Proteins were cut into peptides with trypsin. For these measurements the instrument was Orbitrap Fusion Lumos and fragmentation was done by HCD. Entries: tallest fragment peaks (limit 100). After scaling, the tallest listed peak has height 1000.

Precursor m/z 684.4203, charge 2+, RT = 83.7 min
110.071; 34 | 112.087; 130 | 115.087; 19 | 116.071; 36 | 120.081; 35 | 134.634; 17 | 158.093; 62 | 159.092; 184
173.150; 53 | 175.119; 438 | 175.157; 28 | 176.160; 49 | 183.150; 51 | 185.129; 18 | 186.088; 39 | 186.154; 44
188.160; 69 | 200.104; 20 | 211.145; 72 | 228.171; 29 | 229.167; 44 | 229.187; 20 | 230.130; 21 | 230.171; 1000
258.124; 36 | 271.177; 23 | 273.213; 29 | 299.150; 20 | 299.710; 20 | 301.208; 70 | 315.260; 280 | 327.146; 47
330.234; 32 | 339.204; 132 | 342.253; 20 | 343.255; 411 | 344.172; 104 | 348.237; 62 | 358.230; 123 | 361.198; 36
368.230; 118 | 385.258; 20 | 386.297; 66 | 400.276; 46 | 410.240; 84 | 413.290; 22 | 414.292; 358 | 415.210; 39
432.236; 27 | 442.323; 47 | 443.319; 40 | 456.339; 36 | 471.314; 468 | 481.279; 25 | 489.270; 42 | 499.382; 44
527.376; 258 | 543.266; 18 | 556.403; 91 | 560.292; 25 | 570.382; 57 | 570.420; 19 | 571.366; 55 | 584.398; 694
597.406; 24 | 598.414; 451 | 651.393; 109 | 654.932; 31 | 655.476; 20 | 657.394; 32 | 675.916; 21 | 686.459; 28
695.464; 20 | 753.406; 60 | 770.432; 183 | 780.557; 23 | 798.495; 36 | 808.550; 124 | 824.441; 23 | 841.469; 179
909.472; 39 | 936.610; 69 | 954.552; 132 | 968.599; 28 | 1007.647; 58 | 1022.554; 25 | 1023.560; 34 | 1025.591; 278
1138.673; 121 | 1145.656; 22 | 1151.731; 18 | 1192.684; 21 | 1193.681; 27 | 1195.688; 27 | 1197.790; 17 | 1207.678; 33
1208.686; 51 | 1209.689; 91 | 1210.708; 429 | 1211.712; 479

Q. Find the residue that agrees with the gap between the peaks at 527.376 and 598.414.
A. Here the gap is 71.038, a match for alanine (A) with its residue mass of 71.037.

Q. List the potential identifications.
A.
1. (+229.16)-LAIAPLQAWR (confidence 99%)

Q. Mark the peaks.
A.
y1+ +R	175.119
y2+ +W	361.198
y3+ +A	432.236
y4+ +Q	560.292
y6+ +PL	770.432
y7+ +A	841.469
y8+ +I	954.552
y9+ +A	1025.591
b1+ +(+229.16)-L	343.255
b2+ +A	414.292
b3+ +I	527.376
b4+ +A	598.414
b5+ +P	695.464
b6+ +L	808.550
b7+ +Q	936.610
b8+ +A	1007.647
y1-NH3+	158.093
y2-NH3+	344.172
y3-NH3+	415.210
y4-NH3+	543.266
y6-NH3+	753.406
y7-NH3+	824.441
a1+	315.260
a2+	386.297
a3+	499.382
a4+	570.420
a6+	780.557
PLQ internal	339.204
APLQ internal	410.240
imm(R-NH3)	112.087
imm(W)	159.092
cleaved tag	230.171

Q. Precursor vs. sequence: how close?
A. Theoretical m/z = 684.4217, thus error = -2.0 ppm.

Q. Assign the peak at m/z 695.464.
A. The signal at m/z 695.464 corresponds to b5+, namely the first 5 residues (LAIAP), charge 1+.

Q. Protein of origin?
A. Probable molybdenum cofactor guanylyltransferase (mobA, O06866), residues 103 to 112.